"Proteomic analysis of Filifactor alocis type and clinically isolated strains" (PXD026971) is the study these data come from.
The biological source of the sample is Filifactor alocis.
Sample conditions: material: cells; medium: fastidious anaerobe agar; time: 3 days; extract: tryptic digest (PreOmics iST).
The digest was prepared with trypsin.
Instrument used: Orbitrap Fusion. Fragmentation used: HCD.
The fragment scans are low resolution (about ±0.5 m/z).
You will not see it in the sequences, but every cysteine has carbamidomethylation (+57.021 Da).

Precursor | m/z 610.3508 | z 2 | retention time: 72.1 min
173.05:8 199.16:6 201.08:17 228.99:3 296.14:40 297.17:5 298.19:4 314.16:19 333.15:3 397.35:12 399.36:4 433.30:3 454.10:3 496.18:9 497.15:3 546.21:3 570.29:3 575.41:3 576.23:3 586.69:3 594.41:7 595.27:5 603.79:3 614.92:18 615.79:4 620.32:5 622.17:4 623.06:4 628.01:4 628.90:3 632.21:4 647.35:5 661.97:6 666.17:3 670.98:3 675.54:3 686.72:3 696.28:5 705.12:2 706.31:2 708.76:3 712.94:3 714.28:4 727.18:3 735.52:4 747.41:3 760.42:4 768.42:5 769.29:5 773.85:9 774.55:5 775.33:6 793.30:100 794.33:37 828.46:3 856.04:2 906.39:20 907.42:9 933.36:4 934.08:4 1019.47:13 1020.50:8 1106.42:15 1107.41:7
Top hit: ISILPTVYGEK - very high, 99%
Mods: none | Precursor error: +0.9 ppm | Bonds covered: 7 of 10 | Observed mass: 1218.687 Da | Order not fixed by the main ion series: T6-V7, G9-K11
Peak identities: [(173.05, "a2"), (201.08, "b2"), (296.14, "b3-H2O"), (314.16, "b3"), (333.15, "y3"), (397.35, "y7 2+"), (496.18, "y4"), (497.15, "y4 isotope"), (696.28, "y6"), (775.33, "y7-H2O"), (793.30, "y7"), (794.33, "y7 isotope"), (906.39, "y8"), (907.42, "y8 isotope"), (1019.47, "y9"), (1020.50, "y9 isotope"), (1106.42, "y10"), (1107.41, "y10 isotope")]